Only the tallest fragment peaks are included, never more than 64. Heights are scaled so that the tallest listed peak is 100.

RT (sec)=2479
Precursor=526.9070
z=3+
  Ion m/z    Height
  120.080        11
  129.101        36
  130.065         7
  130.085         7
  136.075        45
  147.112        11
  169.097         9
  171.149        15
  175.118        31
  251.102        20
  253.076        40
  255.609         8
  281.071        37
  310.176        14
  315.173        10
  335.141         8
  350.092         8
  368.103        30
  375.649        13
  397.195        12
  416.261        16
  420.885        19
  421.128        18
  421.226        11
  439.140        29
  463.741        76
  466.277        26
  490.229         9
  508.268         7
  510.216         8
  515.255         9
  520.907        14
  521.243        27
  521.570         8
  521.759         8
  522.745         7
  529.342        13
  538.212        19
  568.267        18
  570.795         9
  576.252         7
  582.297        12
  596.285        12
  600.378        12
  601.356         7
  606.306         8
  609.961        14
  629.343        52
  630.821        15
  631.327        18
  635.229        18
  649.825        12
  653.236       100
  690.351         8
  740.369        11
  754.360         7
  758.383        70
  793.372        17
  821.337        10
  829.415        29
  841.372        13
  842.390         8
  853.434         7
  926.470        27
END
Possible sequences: {"C[+39.9949]HSAVDPAEYYKR": 0.75}
Observed mass: 1577.699 Da
Labelled peaks: immonium Y at 136.075, internal PA at 169.097, y1 at 175.118, a2 at 253.076, b2 at 281.071, y4 2+ at 315.173, b3-H2O at 350.092, b3 at 368.103, b7 2+ at 375.649, b4-H2O at 421.128, b4 at 439.140, y7 2+ at 463.741, y3 at 466.277, a5 at 510.216, precursor-H2O 3+ at 520.907, b5 at 538.212, y9 2+ at 570.795, y10 2+ at 606.306, y4 at 629.343, b6-H2O at 635.229, y11 2+ at 649.825, b6 at 653.236, y5-H2O at 740.369, y5 at 758.383, b8 at 821.337, y6 at 829.415, y7 at 926.470

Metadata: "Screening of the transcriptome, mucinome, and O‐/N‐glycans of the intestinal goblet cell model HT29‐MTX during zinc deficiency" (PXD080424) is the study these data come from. Organism of origin: Homo sapiens. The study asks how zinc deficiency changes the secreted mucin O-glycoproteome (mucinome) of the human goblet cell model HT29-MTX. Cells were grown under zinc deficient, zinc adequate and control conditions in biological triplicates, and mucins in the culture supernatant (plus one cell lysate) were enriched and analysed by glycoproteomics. Protease for the digest: trypsin. The peptide ions were fragmented by HCD; the mass spectrometer was Orbitrap Eclipse.